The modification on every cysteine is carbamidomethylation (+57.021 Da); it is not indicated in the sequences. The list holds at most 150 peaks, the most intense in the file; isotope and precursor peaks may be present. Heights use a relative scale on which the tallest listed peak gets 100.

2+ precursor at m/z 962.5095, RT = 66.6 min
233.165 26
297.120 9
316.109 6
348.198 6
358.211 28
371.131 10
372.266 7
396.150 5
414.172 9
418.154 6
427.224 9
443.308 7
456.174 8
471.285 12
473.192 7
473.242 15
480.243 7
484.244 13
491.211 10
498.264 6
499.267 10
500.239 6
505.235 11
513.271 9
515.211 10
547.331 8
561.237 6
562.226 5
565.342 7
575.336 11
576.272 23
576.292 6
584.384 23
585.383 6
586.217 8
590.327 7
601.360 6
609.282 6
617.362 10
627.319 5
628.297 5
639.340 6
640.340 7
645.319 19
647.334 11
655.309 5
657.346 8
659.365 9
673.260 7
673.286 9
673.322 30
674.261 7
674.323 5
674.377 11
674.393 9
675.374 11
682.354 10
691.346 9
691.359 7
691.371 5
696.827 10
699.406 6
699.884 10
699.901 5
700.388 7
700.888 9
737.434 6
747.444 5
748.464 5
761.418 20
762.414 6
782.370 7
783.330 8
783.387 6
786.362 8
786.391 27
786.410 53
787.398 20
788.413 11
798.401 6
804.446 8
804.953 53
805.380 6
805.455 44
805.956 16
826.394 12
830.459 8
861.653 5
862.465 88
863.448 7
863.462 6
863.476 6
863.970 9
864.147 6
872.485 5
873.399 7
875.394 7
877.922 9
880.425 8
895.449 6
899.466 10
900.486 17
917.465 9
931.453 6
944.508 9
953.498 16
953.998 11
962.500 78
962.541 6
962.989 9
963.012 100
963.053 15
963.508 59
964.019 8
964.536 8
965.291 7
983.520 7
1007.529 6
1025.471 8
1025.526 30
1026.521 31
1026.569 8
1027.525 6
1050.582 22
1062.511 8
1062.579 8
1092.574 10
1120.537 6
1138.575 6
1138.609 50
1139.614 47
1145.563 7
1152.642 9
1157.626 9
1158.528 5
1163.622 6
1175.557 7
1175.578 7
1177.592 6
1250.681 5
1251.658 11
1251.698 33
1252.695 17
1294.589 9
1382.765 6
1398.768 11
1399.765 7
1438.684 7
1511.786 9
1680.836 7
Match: AEDPLFILYTSGSTGKPK
Confidence: 0.99
Other candidates: -
PTMs: none; Precursor error: +2.9 ppm; Bond coverage: 11 of 17; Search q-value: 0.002
Ions assigned:
862.465,y9+
786.410,b7+
804.953,y15++
1138.609,y11+
1139.614,y11+ isotope
805.455,y15++ isotope
1251.698,y12+
1026.521,y10+ isotope
1025.526,y10+
673.322,b6+
358.211,internal-PLF
584.384,internal-PLFIL
761.418,y8+
1252.695,y12+ isotope
953.498,p-H2O++
805.956,y15++ 2nd isotope
473.242,internal-DPLF
953.998,p-H2O++ isotope
1398.768,y13+
674.377,y7+
699.884,y13++
617.362,y6+
513.271,y10++
700.888,y13++ 2nd isotope
657.346,y7-NH3+
700.388,y13++ isotope
372.266,y3+
1399.765,y13+ isotope
1680.836,b16+
863.462,y9+ isotope
863.476,y9+ isotope
762.414,y8+ isotope
585.383,internal-PLFIL isotope
1027.525,y10+ 2nd isotope
316.109,b3+
1163.622,b10+
1007.529,y10-H2O+
674.323,b6+ isotope
747.444,internal-PLFILY
691.371,y13-NH3++
655.309,b6-H2O+

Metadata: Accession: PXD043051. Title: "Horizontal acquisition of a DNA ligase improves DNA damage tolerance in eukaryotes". Source organism: Adineta vaga. Conditions of this sample: material: whole animal soluble protein extract. The peptides come from proteins digested with trypsin. MS instrument: timsTOF Pro.